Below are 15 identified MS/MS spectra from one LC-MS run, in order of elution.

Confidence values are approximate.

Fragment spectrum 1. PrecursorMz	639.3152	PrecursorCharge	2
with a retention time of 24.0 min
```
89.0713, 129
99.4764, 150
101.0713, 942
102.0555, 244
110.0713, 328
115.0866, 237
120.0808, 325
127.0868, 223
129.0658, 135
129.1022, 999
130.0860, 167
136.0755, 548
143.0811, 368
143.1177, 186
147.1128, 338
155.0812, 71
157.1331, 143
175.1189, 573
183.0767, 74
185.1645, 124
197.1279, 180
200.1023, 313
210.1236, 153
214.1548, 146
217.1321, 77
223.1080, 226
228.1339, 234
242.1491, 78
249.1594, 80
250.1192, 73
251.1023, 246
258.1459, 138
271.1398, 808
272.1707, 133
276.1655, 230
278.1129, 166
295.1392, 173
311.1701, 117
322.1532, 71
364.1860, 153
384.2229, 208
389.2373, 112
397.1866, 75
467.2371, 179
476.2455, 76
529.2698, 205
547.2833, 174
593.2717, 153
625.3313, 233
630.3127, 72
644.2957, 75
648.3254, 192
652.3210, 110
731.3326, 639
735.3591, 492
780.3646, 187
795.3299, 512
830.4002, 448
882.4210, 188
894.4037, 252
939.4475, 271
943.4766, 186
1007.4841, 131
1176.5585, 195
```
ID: AAQLVSDAAEM[Oxidation]R
ID confidence: 0.90
Chemical formula: C51H88N16O20S | From protein: CAP-Gly domain-containing protein (PHATR_46726, B5Y3L1) | Residues whose order the peaks leave open: S6-D7, A8-E10
Peak annotations:
- y1, 175.1189
- y2, 322.1532
- y5, 593.2717
- y7, 795.3299
- y8, 894.4037
- y9, 1007.4841
- b2, 143.0811
- b3, 271.1398
- b4, 384.2229
- y5-CH4SO, 529.2698
- y6-CH4SO, 644.2957
- y7-CH4SO, 731.3326
- y8-CH4SO, 830.4002
- b10-NH3, 939.4475
- a2, 115.0866
- precursor-H2O^2+, 630.3127
- immonium Q, 101.0713
- immonium E, 102.0555

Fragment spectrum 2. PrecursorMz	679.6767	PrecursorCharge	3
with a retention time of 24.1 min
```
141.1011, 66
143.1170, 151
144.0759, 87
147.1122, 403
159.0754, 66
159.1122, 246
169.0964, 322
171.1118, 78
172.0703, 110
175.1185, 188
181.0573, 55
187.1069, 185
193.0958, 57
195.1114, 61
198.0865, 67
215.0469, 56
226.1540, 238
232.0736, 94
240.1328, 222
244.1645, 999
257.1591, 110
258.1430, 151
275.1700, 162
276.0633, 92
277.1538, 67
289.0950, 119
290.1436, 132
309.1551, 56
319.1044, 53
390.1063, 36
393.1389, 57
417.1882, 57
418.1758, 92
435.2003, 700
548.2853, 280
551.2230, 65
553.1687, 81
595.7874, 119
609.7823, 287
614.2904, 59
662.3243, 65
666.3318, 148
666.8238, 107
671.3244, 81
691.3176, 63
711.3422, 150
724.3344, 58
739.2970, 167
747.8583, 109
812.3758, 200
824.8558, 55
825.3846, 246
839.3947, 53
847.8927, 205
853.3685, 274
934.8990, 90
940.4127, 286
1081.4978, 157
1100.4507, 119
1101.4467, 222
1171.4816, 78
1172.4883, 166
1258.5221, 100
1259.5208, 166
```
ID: GLGSHNSATGQAHLYEAVPK
ID confidence: 0.99
Chemical formula: C88H137N27O29 | From protein: Biotin carboxylase (ACC2, B7GEB5) | Residues whose order the peaks leave open: G1-L2, G3-A8, G10-A12, L14-Y15
Peak annotations:
- y1, 147.1122
- y2, 244.1645
- b2, 171.1118
- b8, 724.3344
- b9, 825.3846
- b12, 1081.4978
- b13^2+, 609.7823
- b15^2+, 747.8583
- b16^2+, 812.3758
- b17^2+, 847.8927
- y2-H2O, 226.1540
- a2, 143.1170
Further peaks fit a co-eluting peptide: VSAC[Carbamidomethyl]DNYIC[Carbamidomethyl]QK, charge 2, m/z 679.30; its peaks: b2 187.1069, b3 258.1430, y2 275.1700, b4 418.1758, y3 435.2003, y4 548.2853, y5 711.3422, y7 940.4127, y8 1100.4507, y9 1171.4816, y10 1258.5221

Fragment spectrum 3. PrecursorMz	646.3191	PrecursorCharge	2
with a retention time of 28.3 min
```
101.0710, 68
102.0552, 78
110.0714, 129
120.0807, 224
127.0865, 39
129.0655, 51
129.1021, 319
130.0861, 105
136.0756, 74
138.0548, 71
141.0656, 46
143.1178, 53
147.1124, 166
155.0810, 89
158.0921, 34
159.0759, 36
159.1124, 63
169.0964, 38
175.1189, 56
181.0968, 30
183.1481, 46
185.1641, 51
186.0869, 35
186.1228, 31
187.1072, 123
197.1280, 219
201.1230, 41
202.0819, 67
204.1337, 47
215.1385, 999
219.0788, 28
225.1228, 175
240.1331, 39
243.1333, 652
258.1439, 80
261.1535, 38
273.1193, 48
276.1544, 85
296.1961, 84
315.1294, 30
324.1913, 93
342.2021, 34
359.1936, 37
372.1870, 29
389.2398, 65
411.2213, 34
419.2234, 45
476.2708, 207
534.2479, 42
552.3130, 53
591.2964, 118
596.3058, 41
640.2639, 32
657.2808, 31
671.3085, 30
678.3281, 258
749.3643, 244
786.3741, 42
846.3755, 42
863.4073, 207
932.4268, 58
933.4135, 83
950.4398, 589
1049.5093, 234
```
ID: ELVSNASDSLEK
ID confidence: 0.90
Chemical formula: C53H90N14O23 | From protein: Heat shock protein 90 (PTTT1_LOCUS43166, A0A8J9X8K3) | Residues whose order the peaks leave open: E1-L2
Peak annotations:
- y1, 147.1124
- y2, 276.1544
- y3, 389.2398
- y4, 476.2708
- y5, 591.2964
- y6, 678.3281
- y7, 749.3643
- y8, 863.4073
- y9, 950.4398
- y10, 1049.5093
- b2, 243.1333
- b3, 342.2021
- y1-H2O, 129.1021
- y1-NH3, 130.0861
- y2-H2O, 258.1439
- y8-NH3, 846.3755
- y9-H2O, 932.4268
- y9-NH3, 933.4135
- b2-H2O, 225.1228
- b3-H2O, 324.1913
- b4-H2O, 411.2213
- b6-H2O, 596.3058
- a1, 102.0552
- a2, 215.1385
- int AS-H2O, 141.0656
- int NA-CO, 158.0921
- int AS, 159.0759
- int VS-CO, 159.1124
- int VS-H2O, 169.0964
- int NA, 186.0869
- int VS, 187.1072
- int SL, 201.1230
- int SN, 202.0819
- int SNA, 273.1193
- int VSNA, 372.1870

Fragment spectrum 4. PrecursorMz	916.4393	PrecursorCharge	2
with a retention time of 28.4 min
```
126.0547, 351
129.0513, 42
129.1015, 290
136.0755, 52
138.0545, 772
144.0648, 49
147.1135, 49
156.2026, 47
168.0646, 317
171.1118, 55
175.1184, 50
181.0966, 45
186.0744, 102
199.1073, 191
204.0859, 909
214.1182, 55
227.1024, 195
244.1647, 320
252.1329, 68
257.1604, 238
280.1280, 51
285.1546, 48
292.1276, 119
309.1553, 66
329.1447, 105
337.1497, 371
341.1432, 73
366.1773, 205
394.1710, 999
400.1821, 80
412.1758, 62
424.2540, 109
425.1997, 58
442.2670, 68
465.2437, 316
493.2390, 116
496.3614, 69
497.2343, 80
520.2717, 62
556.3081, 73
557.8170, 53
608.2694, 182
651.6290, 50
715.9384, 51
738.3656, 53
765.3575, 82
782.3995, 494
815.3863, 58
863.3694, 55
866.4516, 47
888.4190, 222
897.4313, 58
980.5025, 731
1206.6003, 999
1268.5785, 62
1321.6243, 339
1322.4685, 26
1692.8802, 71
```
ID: EPAGGVDPEPTPENPTPK
ID confidence: 0.99
Chemical formula: C79H122N20O30 | From protein: FAD-binding domain-containing protein (PTTT1_LOCUS11460, A0A8J9S2H2) | Residues whose order the peaks leave open: E1-P2, A3-V6, P8-E9, P10-T11, P12-E13, P15-T16
Peak annotations:
- y1, 147.1135
- y2, 244.1647
- y4, 442.2670
- y5, 556.3081
- y7, 782.3995
- y9, 980.5025
- y11, 1206.6003
- y12, 1321.6243
- b2, 227.1024
- y1-H2O, 129.1015
- y4-H2O, 424.2540
- b3-H2O, 280.1280
- b4-H2O, 337.1497
- b5-H2O, 394.1710
- b6-H2O, 493.2390
- b7-H2O, 608.2694
- a2, 199.1073
- int GGV, 214.1182
- int AGGV, 285.1546
- int GGVD, 329.1447
- int PEN, 341.1432
- int PEPT, 425.1997
- int PAGGVD, 497.2343

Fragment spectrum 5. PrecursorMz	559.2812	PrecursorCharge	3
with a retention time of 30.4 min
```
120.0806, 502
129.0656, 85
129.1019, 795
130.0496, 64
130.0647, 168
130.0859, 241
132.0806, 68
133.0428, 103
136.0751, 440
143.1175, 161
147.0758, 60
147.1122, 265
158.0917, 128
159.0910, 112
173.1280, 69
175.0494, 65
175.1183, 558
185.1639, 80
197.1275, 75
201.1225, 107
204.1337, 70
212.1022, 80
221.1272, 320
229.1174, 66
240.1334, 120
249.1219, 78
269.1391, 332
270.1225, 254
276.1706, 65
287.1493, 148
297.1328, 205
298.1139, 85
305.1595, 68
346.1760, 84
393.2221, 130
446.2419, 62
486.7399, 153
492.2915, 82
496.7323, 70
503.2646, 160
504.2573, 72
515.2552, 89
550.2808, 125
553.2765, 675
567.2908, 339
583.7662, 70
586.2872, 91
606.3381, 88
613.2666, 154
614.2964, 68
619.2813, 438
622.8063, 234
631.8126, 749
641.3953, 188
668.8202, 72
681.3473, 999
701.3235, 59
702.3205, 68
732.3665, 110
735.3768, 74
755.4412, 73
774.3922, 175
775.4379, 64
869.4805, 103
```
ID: QWVEQNRENVAFR
ID confidence: 0.99
Chemical formula: C73H110N24O22 | From protein: NmrA-like domain-containing protein (PHATRDRAFT_50525, B7GED7) | Residues whose order the peaks leave open: A11-F12
Peak annotations:
- y1, 175.1183
- y3, 393.2221
- y4, 492.2915
- y5, 606.3381
- y6, 735.3768
- y7^2+, 446.2419
- y8^2+, 503.2646
- y9^2+, 567.2908
- y10^2+, 631.8126
- y11^2+, 681.3473
- y12^2+, 774.3922
- y1-NH3, 158.0917
- y2-NH3, 305.1595
- y10-H2O^2+, 622.8063
- b2-H2O, 297.1328
- b2-NH3, 298.1139
- b9-H2O^2+, 583.7662
- b11-H2O^2+, 668.8202
- a2, 287.1493
- precursor-H2O^3+, 553.2765
- int VE-CO, 201.1225
- int VE, 229.1174
- immonium F, 120.0806
- immonium W, 159.0910

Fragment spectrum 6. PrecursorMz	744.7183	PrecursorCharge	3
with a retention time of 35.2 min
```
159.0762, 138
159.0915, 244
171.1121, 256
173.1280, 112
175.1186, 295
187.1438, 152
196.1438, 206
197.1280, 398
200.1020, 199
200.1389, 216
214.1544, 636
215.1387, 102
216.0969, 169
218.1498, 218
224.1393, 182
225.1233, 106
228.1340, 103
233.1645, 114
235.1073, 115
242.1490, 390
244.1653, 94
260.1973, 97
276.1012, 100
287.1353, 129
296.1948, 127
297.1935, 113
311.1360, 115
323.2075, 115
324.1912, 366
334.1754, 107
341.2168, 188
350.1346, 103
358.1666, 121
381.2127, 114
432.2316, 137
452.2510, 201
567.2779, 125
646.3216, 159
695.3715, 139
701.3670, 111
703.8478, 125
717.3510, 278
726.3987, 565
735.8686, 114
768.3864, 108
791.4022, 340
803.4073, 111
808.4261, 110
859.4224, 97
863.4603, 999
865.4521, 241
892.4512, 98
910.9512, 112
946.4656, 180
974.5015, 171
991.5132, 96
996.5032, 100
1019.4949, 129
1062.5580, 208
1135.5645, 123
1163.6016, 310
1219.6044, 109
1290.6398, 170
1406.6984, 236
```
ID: QLVASQAQGWTAQPAKDAYAK
ID confidence: 0.99
Chemical formula: C99H154N28O31 | From protein: Uncharacterized protein (PHATRDRAFT_47811, B7G500) | Residues whose order the peaks leave open: Q1-L2, S5-Q6, A7-Q8, G9-W10, P14-A15, A20-K21
Peak annotations:
- y2, 218.1498
- y3, 381.2127
- y4, 452.2510
- y5, 567.2779
- y6, 695.3715
- y8, 863.4603
- y8^2+, 432.2316
- y9, 991.5132
- y10, 1062.5580
- y11, 1163.6016
- y13, 1406.6984
- y13^2+, 703.8478
- y15^2+, 803.4073
- y17^2+, 910.9512
- y18^2+, 946.4656
- b2, 242.1490
- b3, 341.2168
- y2-H2O, 200.1389
- y9-NH3, 974.5015
- b2-H2O, 224.1393
- b2-NH3, 225.1233
- b3-H2O, 323.2075
- b3-NH3, 324.1912
- b8-H2O, 808.4261
- b9-H2O, 865.4521
- a2, 214.1544
- int AS, 159.0762
- int VA, 171.1121
- int QA, 200.1020
- int SQ, 216.0969
- int AY, 235.1073
- int ASQ, 287.1353
- int PAK, 297.1935
- int DAY, 350.1346
- int PAKDAY, 646.3216
- immonium W, 159.0915

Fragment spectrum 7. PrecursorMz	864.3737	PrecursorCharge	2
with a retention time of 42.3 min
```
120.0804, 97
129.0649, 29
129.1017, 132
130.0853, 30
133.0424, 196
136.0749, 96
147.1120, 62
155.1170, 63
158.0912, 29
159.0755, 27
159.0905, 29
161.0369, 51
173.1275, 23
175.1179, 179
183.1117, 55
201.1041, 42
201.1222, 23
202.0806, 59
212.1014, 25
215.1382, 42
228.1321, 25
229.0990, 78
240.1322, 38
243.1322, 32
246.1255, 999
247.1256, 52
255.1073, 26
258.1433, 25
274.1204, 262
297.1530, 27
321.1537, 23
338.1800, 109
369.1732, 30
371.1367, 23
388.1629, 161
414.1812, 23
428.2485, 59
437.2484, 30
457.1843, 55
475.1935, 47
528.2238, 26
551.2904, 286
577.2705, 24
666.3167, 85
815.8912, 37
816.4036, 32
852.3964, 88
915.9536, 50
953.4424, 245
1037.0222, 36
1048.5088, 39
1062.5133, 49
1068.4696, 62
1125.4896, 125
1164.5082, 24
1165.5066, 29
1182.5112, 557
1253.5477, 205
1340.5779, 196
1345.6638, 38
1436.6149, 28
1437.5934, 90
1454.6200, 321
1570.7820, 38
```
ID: C[Carbamidomethyl]INSAGGDTWDNVYR
ID confidence: 0.99
Chemical formula: C72H106N22O26S | From protein: C2 domain-containing protein (PTTT1_LOCUS27085, A0A8J9X5P0) | Residues whose order the peaks leave open: C1-I2
Peak annotations:
- y1, 175.1179
- y2, 338.1800
- y3, 437.2484
- y4, 551.2904
- y5, 666.3167
- y6, 852.3964
- y7, 953.4424
- y8, 1068.4696
- y9, 1125.4896
- y10, 1182.5112
- y11, 1253.5477
- y12, 1340.5779
- y13, 1454.6200
- b2, 274.1204
- b3, 388.1629
- b4, 475.1935
- y1-NH3, 158.0912
- y2-NH3, 321.1537
- y10-H2O, 1164.5082
- y13-H2O, 1436.6149
- y13-NH3, 1437.5934
- b3-NH3, 371.1367
- b4-H2O, 457.1843
- b5-H2O, 528.2238
- a1, 133.0424
- a2, 246.1255
- int AG, 129.0649
- int SA, 159.0755
- int NS, 202.0806
- int IN, 228.1321
- immonium Y, 136.0749
- immonium W, 159.0905
- y10-H2O isotope, 1165.5066

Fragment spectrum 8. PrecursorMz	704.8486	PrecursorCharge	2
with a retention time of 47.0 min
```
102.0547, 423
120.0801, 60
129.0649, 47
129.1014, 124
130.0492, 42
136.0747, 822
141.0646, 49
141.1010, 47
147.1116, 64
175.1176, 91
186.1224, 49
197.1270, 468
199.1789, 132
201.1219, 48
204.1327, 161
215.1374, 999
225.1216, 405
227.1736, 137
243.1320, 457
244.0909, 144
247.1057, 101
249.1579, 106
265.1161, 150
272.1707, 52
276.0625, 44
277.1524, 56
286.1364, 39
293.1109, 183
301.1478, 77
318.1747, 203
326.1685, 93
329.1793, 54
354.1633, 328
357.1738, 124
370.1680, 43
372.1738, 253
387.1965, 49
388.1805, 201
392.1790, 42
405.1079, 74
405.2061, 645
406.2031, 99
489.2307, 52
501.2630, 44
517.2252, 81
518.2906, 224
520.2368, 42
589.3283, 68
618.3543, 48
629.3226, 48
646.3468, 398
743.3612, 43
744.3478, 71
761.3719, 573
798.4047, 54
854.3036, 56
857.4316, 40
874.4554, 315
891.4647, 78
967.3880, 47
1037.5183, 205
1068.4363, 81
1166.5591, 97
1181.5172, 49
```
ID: ELEYLDGAISNGK
ID confidence: 0.99
Chemical formula: C61H97N15O23 | From protein: Phosphoglycerate kinase (PGK1, Q9M7P7) | Residues whose order the peaks leave open: E1-L2
Peak annotations:
- y1, 147.1116
- y2, 204.1327
- y3, 318.1747
- y4, 405.2061
- y5, 518.2906
- y6, 589.3283
- y7, 646.3468
- y8, 761.3719
- y9, 874.4554
- y10, 1037.5183
- y11, 1166.5591
- b2, 243.1320
- b3, 372.1738
- y1-H2O, 129.1014
- y2-H2O, 186.1224
- y3-NH3, 301.1478
- y4-H2O, 387.1965
- y4-NH3, 388.1805
- y5-NH3, 501.2630
- y7-NH3, 629.3226
- y8-H2O, 743.3612
- y8-NH3, 744.3478
- y9-NH3, 857.4316
- b2-H2O, 225.1216
- b3-H2O, 354.1633
- b4-H2O, 517.2252
- a1, 102.0547
- a2, 215.1374
- int GA, 129.0649
- int IS, 201.1219
- int DGA, 244.0909
- int YL-CO, 249.1579
- int EY-CO, 265.1161
- int YL, 277.1524
- int LDG, 286.1364
- int EY, 293.1109
- int GAIS, 329.1793
- int LDGA, 357.1738
- int YLD, 392.1790
- immonium Y, 136.0747

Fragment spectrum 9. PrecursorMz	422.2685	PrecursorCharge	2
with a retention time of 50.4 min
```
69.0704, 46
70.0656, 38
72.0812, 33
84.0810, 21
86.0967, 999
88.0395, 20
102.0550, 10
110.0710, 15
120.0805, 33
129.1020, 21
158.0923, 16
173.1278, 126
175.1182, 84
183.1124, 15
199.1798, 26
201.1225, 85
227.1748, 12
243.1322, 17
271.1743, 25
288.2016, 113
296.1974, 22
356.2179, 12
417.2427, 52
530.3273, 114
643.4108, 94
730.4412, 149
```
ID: ISILELR
ID confidence: 0.99
Chemical formula: C38H70N10O11 | From protein: Cyclic nucleotide-binding domain-containing protein (PTTT1_LOCUS32015, A0A8J9SQF1) | Residues whose order the peaks leave open: none
Peak annotations:
- y1, 175.1182
- y2, 288.2016
- y3, 417.2427
- y4, 530.3273
- y5, 643.4108
- y6, 730.4412
- b2, 201.1225
- y1-NH3, 158.0923
- y2-NH3, 271.1743
- b2-H2O, 183.1124
- b3-H2O, 296.1974
- a2, 173.1278
- int IL-CO, 199.1798
- int IL, 227.1748
- int LE, 243.1322
- int ILE, 356.2179
- immonium L/I, 86.0967
- immonium E, 102.0550

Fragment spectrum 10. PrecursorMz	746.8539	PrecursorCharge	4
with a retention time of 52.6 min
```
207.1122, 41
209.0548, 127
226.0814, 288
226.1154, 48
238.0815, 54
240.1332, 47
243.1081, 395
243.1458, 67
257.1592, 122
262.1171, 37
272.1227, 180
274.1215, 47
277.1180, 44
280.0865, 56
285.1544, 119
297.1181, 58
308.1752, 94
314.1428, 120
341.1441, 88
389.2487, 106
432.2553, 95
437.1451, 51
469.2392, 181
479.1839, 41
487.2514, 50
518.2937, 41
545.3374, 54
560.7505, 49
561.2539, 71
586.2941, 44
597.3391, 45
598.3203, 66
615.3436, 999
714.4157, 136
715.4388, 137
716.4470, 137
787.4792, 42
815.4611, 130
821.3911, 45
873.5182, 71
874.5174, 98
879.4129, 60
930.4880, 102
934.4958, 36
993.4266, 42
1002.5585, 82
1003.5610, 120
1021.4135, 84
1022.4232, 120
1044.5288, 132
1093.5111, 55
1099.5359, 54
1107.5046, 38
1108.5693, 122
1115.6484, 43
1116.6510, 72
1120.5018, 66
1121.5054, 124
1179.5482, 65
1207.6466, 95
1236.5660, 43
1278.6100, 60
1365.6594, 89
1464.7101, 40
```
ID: NQAEALC[Carbamidomethyl]FEAEKEVSSFNDTVPENKK
ID confidence: 0.99
Chemical formula: C127H198N34O47S | From protein: Chaperone protein dnaK (dnaK, A0T0H7) | Residues whose order the peaks leave open: N1-Q2, E4-L6, F8-E13, S15-F17, N24-K26
Peak annotations:
- y3, 389.2487
- y4, 518.2937
- y5, 615.3436
- y5^2+, 308.1752
- y6, 714.4157
- y7, 815.4611
- y8, 930.4880
- y9, 1044.5288
- y12, 1365.6594
- y13, 1464.7101
- y19^2+, 1099.5359
- y20^2+, 1179.5482
- b2, 243.1081
- b3, 314.1428
- y5-H2O, 597.3391
- y5-NH3, 598.3203
- b2-NH3, 226.0814
- b3-NH3, 297.1181
- int NK, 243.1458
- int FN, 262.1171
- int AEA, 272.1227
- int LC[Carbamidomethyl], 274.1215
- int FE, 277.1180
- int PEN, 341.1441
- int C[Carbamidomethyl]FE, 437.1451
- int PENK, 469.2392
Further peaks fit a co-eluting peptide: RVDYDGNSNVIESAGILGVTR, charge 3, m/z 745.72; its peaks: y4 432.2553, y5 545.3374, y7 715.4388, y9 873.5182, y10 1002.5585, b10 1120.5018

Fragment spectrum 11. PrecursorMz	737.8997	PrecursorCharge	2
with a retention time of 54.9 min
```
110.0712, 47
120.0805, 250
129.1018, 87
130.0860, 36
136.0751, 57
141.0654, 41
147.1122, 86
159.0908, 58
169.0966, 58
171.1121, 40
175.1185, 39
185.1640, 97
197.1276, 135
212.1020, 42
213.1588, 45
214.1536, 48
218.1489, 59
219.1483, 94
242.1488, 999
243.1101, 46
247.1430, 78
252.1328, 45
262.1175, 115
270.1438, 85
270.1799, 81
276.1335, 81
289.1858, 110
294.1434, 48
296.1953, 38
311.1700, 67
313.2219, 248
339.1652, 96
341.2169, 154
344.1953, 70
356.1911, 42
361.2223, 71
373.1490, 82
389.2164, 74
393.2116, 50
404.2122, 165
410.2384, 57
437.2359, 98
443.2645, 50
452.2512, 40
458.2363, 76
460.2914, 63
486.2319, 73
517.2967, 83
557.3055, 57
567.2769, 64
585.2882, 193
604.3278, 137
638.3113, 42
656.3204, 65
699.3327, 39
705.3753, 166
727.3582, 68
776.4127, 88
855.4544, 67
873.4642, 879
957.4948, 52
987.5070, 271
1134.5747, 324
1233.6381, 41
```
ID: AGLVFNPATSLDAAK
ID confidence: 0.99
Chemical formula: C66H107N17O21 | From protein: Ribulose-phosphate 3-epimerase (Rpe, B7FRG3) | Residues whose order the peaks leave open: A1-L3
Peak annotations:
- y1, 147.1122
- y2, 218.1489
- y3, 289.1858
- y4, 404.2122
- y5, 517.2967
- y6, 604.3278
- y7, 705.3753
- y8, 776.4127
- y9, 873.4642
- y9^2+, 437.2359
- y10, 987.5070
- y11, 1134.5747
- y12, 1233.6381
- b3, 242.1488
- b4, 341.2169
- y1-H2O, 129.1018
- y1-NH3, 130.0860
- y9-H2O, 855.4544
- a3, 214.1536
- a4, 313.2219
- int PA, 169.0966
- int GL, 171.1121
- int LV-CO, 185.1640
- int NP, 212.1020
- int LV, 213.1588
- int VF-CO, 219.1483
- int VF, 247.1430
- int PAT-H2O, 252.1328
- int FN, 262.1175
- int PAT, 270.1438
- int GLV, 270.1799
- int VFNP, 458.2363
- int PATSLD, 585.2882
- immonium F, 120.0805

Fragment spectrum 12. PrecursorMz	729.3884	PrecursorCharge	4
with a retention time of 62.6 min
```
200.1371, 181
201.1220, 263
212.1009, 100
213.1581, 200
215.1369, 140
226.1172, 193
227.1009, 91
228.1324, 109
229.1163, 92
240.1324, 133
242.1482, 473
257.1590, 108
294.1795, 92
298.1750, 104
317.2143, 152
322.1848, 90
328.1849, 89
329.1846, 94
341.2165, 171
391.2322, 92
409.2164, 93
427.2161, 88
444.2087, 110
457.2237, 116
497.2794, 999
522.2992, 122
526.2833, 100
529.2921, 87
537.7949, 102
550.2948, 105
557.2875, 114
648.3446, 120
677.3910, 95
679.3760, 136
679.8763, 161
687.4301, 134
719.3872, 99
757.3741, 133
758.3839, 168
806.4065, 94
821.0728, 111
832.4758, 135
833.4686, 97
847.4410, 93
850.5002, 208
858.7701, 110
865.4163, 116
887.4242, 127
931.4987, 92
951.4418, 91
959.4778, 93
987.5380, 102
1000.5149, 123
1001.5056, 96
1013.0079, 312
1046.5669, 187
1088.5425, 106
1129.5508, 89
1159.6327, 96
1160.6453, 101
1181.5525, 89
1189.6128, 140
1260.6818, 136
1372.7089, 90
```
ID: GAIVLIDAHPFKNWYDSHYGVTIGLK
ID confidence: 0.90
Chemical formula: C138H204N34O36 | From protein: 40S ribosomal protein S8 (PTTT1_LOCUS1845, A0A8J9SD94) | Residues whose order the peaks leave open: G1-I3, I6-H9, P10-Y15, S17-H18, G20-I23, G24-K26
Peak annotations:
- y3, 317.2143
- y7, 687.4301
- y8, 850.5002
- y10^2+, 537.7949
- y11, 1189.6128
- y17^2+, 1013.0079
- y21^3+, 821.0728
- y22^3+, 858.7701
- b3, 242.1482
- b4, 341.2165
- y8-H2O, 832.4758
- y8-NH3, 833.4686
- y10-NH3^2+, 529.2921
- b13-H2O^2+, 679.8763

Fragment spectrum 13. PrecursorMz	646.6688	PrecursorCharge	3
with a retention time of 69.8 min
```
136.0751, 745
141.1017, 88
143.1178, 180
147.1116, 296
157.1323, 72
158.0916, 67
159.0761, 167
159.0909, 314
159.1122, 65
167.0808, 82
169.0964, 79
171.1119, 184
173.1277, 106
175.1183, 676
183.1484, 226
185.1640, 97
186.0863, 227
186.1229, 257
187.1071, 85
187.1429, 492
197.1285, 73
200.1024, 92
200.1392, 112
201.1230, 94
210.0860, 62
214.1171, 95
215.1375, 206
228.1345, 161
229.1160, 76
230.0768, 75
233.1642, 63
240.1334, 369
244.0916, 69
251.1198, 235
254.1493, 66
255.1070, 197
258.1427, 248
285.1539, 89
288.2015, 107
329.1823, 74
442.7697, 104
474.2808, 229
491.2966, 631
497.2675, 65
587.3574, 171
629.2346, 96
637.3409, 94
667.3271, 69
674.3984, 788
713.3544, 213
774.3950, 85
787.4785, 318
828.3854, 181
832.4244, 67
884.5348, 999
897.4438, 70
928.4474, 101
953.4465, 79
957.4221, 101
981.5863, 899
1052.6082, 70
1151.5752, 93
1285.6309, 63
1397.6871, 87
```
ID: LGGKDILNEAVDVFYER
ID confidence: 0.90
Chemical formula: C87H136N22O28 | From protein: Globin family profile domain-containing protein (PTTT1_LOCUS37814, A0A8J9TB17) | Residues whose order the peaks leave open: L1-G2, K4-V11, V13-E16
Peak annotations:
- y1, 175.1183
- y5, 713.3544
- y6, 828.3854
- b2, 171.1119
- b3, 228.1345
- y1-NH3, 158.0916
- b10-H2O^2+, 497.2675
- a2, 143.1178
- a3, 200.1392
- immonium Y, 136.0751

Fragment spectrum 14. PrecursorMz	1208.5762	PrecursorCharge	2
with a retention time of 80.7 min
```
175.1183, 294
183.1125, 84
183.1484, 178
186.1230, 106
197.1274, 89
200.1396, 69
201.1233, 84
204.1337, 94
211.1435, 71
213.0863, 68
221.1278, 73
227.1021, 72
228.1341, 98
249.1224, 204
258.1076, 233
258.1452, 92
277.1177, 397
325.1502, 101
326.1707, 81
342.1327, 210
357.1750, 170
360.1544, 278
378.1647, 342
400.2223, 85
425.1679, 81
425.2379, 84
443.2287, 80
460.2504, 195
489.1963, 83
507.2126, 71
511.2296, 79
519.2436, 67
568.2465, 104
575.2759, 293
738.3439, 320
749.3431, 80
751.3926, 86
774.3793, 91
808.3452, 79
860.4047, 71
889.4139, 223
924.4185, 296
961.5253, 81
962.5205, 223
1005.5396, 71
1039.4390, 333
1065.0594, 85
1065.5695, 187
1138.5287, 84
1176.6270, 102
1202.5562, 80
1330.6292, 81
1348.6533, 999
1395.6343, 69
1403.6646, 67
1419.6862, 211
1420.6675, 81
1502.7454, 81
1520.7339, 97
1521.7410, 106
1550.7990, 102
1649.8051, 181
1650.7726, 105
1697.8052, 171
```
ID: FETFELETAPIVDWYDQQGK
ID confidence: 0.98
Chemical formula: C112H158N24O36 | From protein: UMP-CMP kinase (PTTT1_LOCUS30434, A0A8J9SBY4) | Residues whose order the peaks leave open: F1-E2, F4-E7, P10-V12, G19-K20
Peak annotations:
- y2, 204.1337
- y4, 460.2504
- y5, 575.2759
- y6, 738.3439
- y7, 924.4185
- y8, 1039.4390
- y11, 1348.6533
- y12, 1419.6862
- y13, 1520.7339
- b2, 277.1177
- b3, 378.1647
- y2-H2O, 186.1230
- y4-NH3, 443.2287
- y11-H2O, 1330.6292
- b3-H2O, 360.1544
- b6-H2O, 749.3431
- a2, 249.1224
- int PI-CO, 183.1484
- int PI, 211.1435
- int PIVD, 425.2379
- int FELE, 519.2436
- int PIVDWY, 774.3793
- y13 isotope, 1521.7410

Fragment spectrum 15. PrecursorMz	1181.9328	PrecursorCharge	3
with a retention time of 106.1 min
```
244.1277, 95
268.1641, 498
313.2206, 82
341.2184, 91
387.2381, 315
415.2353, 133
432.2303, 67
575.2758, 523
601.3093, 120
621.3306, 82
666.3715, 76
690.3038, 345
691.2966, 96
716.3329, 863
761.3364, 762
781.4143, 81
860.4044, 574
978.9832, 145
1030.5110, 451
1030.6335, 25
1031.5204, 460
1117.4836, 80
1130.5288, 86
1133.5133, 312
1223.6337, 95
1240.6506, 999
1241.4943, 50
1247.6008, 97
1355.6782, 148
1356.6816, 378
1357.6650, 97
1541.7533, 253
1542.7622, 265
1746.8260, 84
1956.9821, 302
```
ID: AAVVTGNFEEDIGATLPLGFWDPLGLVADGNQEK
ID confidence: 0.90
Chemical formula: C160H243N39O52 | From protein: Uncharacterized protein (PTTT1_LOCUS19954, A0A8J9SUV6) | Residues whose order the peaks leave open: A1-V4, T5-D11, I12-F20, P23-L24, G25-L26, G30-K34
Peak annotations:
- y5, 575.2758
- y6, 690.3038
- y7, 761.3364
- y8, 860.4044
- y10, 1030.5110
- y12, 1240.6506
- y13, 1355.6782
- y14, 1541.7533
- b4, 341.2184
- b11, 1133.5133
- y12-NH3, 1223.6337
- y29-H2O^2+, 1542.7622
- a4, 313.2206
- int PLG, 268.1641
- int PLGF, 415.2353
- int PLGFW, 601.3093
- int PLGFWD, 716.3329
- y10 isotope, 1031.5204

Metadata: Sample from Phaeodactylum tricornutum. Experimental condition: material: cells. Digestion: trypsin. Data acquired on Q Exactive Plus.